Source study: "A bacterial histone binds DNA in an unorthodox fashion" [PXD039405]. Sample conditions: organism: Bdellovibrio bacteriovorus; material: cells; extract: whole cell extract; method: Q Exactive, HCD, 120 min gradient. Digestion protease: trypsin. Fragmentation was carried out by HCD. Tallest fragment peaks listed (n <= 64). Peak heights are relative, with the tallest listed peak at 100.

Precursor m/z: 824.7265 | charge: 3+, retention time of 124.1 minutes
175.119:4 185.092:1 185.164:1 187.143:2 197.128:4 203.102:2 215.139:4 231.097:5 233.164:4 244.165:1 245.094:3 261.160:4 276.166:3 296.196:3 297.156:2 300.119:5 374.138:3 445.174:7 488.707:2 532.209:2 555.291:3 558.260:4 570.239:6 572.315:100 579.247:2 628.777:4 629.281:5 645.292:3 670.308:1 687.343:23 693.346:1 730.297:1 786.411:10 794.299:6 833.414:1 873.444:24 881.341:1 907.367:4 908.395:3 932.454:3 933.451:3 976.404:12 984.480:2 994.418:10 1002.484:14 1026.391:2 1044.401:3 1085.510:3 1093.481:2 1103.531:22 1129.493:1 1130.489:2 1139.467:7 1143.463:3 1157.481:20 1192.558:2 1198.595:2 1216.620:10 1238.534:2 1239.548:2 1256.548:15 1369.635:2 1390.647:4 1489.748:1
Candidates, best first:
1. IPM[+15.9949]EASFDSYVITESVDPAQTR	firm, 99%
Elemental formula: C107H166N26O39S; Precursor error: +2.0 ppm; Matched intensity: 79%; Cleavages seen: 13 of 21; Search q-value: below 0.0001; Neutral mass: 2471.158 Da
Fragment annotation:
175.119 4 y1
185.092 1 n/a
185.164 1 n/a
187.143 2 IT-CO internal
197.128 4 IT-H2O internal
203.102 2 TE-CO internal
215.139 4 IT internal
231.097 5 TE internal
233.164 4 n/a
244.165 1 n/a
245.094 3 PM[+15.9949] internal
261.160 4 n/a
276.166 3 y2
296.196 3 n/a
297.156 2 PAQ internal
300.119 5 n/a
374.138 3 PM[+15.9949]E internal
445.174 7 PM[+15.9949]EA internal
488.707 2 n/a
532.209 2 PM[+15.9949]EAS internal
555.291 3 y5-NH3
558.260 4 b5
570.239 6 n/a
572.315 100 y5
579.247 2 n/a
628.777 4 n/a
629.281 5 n/a
645.292 3 b6
670.308 1 n/a
687.343 23 y6
693.346 1 n/a
730.297 1 n/a
786.411 10 y7
794.299 6 n/a
833.414 1 n/a
873.444 24 y8
881.341 1 n/a
907.367 4 n/a
908.395 3 n/a
932.454 3 n/a
933.451 3 n/a
976.404 12 b9-H2O
984.480 2 y9-H2O
994.418 10 b9
1002.484 14 y9
1026.391 2 n/a
1044.401 3 n/a
1085.510 3 n/a
1093.481 2 b10-CH4SO
1103.531 22 y10
1129.493 1 a10
1130.489 2 n/a
1139.467 7 b10-H2O
1143.463 3 n/a
1157.481 20 b10
1192.558 2 b11-CH4SO
1198.595 2 n/a
1216.620 10 y11
1238.534 2 b11-H2O
1239.548 2 n/a
1256.548 15 b11
1369.635 2 b12
1390.647 4 n/a
1489.748 1 n/a